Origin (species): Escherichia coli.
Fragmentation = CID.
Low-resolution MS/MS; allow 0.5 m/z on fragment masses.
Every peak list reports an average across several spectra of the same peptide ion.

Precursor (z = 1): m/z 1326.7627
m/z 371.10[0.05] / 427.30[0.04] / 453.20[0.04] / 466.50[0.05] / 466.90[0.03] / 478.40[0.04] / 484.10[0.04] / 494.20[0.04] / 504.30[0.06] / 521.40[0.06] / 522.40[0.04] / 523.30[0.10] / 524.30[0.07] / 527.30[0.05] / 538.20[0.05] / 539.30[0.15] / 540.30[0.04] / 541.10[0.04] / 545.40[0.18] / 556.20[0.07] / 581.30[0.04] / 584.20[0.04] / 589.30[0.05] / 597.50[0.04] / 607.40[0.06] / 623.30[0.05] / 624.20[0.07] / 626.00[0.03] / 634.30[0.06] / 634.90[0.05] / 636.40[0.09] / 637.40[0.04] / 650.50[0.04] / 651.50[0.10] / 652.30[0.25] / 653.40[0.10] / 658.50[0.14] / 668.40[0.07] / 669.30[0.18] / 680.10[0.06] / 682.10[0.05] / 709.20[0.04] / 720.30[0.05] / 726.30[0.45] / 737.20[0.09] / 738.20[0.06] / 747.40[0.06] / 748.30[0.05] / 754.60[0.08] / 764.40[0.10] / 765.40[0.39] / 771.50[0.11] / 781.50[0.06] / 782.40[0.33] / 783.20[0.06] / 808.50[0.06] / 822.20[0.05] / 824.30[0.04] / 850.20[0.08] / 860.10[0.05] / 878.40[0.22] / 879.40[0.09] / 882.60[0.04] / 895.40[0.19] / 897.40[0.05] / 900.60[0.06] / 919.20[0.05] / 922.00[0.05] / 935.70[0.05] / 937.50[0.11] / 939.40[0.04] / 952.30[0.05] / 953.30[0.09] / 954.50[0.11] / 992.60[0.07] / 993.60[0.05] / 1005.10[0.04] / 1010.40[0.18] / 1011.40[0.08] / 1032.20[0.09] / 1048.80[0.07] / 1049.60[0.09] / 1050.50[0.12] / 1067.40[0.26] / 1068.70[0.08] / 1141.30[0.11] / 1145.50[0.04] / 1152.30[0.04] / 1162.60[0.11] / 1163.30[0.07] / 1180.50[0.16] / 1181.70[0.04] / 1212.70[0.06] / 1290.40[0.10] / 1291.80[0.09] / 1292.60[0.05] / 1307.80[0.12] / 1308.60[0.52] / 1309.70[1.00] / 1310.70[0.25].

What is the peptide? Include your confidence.
1) NALQELIIDGIK, 0.99

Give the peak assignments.
545.40,y5
658.50,y6
669.30,b6
764.40,b7-H2O
765.40,b7-NH3
771.50,y7
782.40,b7
895.40,b8
1010.40,b9
1011.40,b9 13C
1049.60,b10-H2O
1067.40,b10
1162.60,b11-H2O
1180.50,b11
1181.70,b11 13C
1308.60,p-H2O
1309.70,p-NH3

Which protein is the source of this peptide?
Biotin carboxylase (accC, P24182), residues 404 to 415.

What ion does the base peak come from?
Peak m/z 1309.70 -> p-NH3: the whole peptide after loss of ammonia.

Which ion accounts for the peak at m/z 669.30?
m/z 669.30 = b6; the first 6 residues (NALQEL), charge 1+.